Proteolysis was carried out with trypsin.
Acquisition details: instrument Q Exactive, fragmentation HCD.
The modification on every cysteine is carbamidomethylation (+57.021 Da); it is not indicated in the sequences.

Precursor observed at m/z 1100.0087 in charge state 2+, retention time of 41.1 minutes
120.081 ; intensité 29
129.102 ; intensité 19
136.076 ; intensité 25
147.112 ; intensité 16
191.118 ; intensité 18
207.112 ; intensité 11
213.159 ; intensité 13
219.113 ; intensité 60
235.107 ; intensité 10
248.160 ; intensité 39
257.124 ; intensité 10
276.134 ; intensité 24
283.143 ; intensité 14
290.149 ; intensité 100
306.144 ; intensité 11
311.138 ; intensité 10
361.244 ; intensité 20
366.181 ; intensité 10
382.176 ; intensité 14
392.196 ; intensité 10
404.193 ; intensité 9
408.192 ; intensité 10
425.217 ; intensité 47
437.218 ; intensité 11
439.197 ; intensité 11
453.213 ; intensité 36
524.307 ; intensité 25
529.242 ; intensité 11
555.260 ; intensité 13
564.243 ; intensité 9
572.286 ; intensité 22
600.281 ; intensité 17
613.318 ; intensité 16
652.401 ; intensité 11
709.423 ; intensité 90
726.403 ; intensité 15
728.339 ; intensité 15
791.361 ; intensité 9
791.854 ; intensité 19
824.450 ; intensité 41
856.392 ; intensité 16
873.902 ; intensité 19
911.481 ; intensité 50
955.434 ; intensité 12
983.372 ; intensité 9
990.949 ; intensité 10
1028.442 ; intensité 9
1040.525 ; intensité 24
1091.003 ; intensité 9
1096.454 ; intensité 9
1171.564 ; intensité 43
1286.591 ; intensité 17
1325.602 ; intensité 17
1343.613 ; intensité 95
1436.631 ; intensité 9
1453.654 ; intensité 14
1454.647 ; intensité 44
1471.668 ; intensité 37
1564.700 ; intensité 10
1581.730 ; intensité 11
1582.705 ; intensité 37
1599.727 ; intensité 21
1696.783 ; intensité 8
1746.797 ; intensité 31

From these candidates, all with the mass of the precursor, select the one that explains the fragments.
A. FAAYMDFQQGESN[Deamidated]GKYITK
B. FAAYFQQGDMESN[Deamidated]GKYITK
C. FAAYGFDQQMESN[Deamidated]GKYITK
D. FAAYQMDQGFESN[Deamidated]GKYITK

It is B, FAAYFQQGDMESN[Deamidated]GKYITK. b and y ions matched to peaks: 17 for A, 25 for B, 18 for C and 16 for D.

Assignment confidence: 99%
Ion assignments:
m/z 290.15: b3
m/z 1343.61: y12
m/z 709.42: y6
m/z 219.11: b2
m/z 911.48: y8
m/z 425.22: a4
m/z 1454.65: y13-NH3
m/z 1171.56: y10
m/z 824.45: y7
m/z 248.16: y2
m/z 1471.67: y13
m/z 1582.71: y14-NH3
m/z 453.21: b4
m/z 1746.80: y15
m/z 120.08: imm(F)
m/z 524.31: y4
m/z 136.08: imm(Y)
m/z 276.13: internal FQ
m/z 1040.53: y9
m/z 572.29: a5
m/z 1599.73: y14
m/z 361.24: y3
m/z 791.85: y14-NH3^2
m/z 873.90: y15^2
m/z 129.10: y1-H2O
m/z 191.12: a2
m/z 1286.59: y11
m/z 600.28: b5
m/z 1325.60: y12-H2O
m/z 147.11: y1
m/z 856.39: b7
m/z 728.34: b6
m/z 1453.65: y13-H2O
m/z 283.14: internal YF-CO
m/z 382.18: internal AYF
m/z 955.43: y16^2
m/z 207.11: internal AY-CO
m/z 306.14: internal AAY
m/z 1581.73: y14-H2O
m/z 652.40: y5
m/z 439.20: internal YFQ
m/z 257.12: internal QQ
m/z 311.14: internal YF
m/z 235.11: internal AY
m/z 990.95: y17^2
m/z 1028.44: b9
m/z 791.36: y14-H2O^2
m/z 1091.00: precursor-H2O^2
m/z 404.19: internal FQQ